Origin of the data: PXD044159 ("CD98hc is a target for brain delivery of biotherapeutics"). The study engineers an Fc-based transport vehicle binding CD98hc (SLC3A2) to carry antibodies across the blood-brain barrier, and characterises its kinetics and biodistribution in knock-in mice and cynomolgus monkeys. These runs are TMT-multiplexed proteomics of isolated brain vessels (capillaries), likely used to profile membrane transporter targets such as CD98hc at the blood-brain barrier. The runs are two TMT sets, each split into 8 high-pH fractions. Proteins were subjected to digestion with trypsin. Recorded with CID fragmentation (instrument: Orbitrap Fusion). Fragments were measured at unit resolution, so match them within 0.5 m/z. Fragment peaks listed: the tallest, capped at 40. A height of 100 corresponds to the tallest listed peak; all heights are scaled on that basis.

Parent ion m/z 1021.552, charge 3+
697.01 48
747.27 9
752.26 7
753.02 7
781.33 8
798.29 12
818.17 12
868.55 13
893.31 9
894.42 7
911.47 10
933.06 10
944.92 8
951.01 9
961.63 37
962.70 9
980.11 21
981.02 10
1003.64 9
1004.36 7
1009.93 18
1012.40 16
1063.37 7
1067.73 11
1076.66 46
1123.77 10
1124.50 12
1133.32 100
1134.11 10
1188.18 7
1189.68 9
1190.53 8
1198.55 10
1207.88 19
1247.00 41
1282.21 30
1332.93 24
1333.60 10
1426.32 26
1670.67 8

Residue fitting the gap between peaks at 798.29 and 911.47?
Delta = 113.18; match: leucine or isoleucine (L/I) (residue mass 113.08).

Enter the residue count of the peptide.
27 residues long.

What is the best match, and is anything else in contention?
VLGETANILETGETLEPAGAHLVLEEK(+229.16), 0.99

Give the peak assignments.
y11²⁺	697.01
y4	747.27
b8-NH3	781.33
b8	798.29
y13²⁺	818.17
y14²⁺	868.55
b9-H2O	893.31
b9	911.47
y15²⁺	933.06
y25³⁺	951.01
y16²⁺	961.63
y17²⁺ or a10	1012.40
y18-H2O²⁺	1067.73
y18²⁺	1076.66
y19²⁺	1133.32
y20²⁺	1189.68
b12	1198.55
y21²⁺	1247.00
y22²⁺	1282.21
y23²⁺	1332.93
b16	1670.67

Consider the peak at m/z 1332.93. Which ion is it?
Ion: y23²⁺. m/z: 1332.93. Corresponds to the last 23 residues (TANILETGETLEPAGAHLVLEEK), charge 2+.

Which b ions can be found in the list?
b8, b9, b12 and b16.

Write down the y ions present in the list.
y4, y11, y13, y14, y15, y16, y18, y19, y20, y21, y22, y23 and y25.

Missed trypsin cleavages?
Missed sites: 0.